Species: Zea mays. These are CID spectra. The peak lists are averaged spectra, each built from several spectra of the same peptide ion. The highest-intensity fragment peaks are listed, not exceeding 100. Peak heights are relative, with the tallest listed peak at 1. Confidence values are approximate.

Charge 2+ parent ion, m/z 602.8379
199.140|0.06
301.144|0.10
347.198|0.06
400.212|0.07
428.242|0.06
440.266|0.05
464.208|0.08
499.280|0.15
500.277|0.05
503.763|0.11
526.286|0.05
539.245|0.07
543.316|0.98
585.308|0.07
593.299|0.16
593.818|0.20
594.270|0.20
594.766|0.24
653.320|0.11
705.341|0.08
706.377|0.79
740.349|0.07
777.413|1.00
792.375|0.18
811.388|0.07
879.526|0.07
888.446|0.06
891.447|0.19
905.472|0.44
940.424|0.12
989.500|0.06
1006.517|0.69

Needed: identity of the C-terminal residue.
Arginine (R).

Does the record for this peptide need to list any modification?
None.

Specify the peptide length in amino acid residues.
A total of 11 residues.

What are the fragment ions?
199.140  b2
301.144  internal TQA
347.198  y3
400.212  internal VTQA
428.242  b4
464.208  internal TQAY
499.280  b5
500.277  b5 iso1
503.763  y9++
526.286  y5-NH3
543.316  y5
593.818  p-H2O++
706.377  y6
777.413  y7
888.446  y8-NH3
905.472  y8
1006.517  y9

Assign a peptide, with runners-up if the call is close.
- VVTQAYPVATR [99%]